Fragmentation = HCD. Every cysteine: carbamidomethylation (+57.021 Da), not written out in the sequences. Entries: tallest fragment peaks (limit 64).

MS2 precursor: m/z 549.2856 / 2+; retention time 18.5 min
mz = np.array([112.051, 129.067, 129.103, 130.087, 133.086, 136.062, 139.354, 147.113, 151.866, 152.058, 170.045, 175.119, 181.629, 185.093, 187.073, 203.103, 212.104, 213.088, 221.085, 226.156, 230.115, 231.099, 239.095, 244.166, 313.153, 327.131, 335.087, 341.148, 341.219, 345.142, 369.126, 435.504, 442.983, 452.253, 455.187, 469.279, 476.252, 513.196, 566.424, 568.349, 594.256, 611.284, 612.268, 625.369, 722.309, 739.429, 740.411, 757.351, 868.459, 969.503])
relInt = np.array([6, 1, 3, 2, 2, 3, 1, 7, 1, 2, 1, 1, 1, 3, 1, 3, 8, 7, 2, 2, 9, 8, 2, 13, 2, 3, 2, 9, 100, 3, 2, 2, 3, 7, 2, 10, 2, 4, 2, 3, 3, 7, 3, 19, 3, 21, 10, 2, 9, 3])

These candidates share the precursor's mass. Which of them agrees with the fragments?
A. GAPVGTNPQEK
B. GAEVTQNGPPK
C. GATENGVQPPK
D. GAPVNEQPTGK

It's C: GATENGVQPPK.

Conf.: 99%
Fragment annotation: 129.067 is b2 | 129.103 is y1-H2O | 130.087 is y1-NH3 | 147.113 is y1 | 203.103 is int TE-CO | 212.104 is b3-H2O | 213.088 is int TE-H2O | 226.156 is y2-H2O | 230.115 is b3 | 231.099 is int TE | 244.166 is y2 | 327.131 is int TEN-H2O | 341.148 is b4-H2O | 341.219 is y3 | 345.142 is int TEN | 452.253 is y4-NH3 | 455.187 is b5-H2O | 469.279 is y4 | 476.252 is y9-H2O^2+ | 513.196 is b6-NH3 | 568.349 is y5 | 611.284 is b7-H2O | 612.268 is b7-NH3 | 625.369 is y6 | 757.351 is b8 | 868.459 is y8 | 969.503 is y9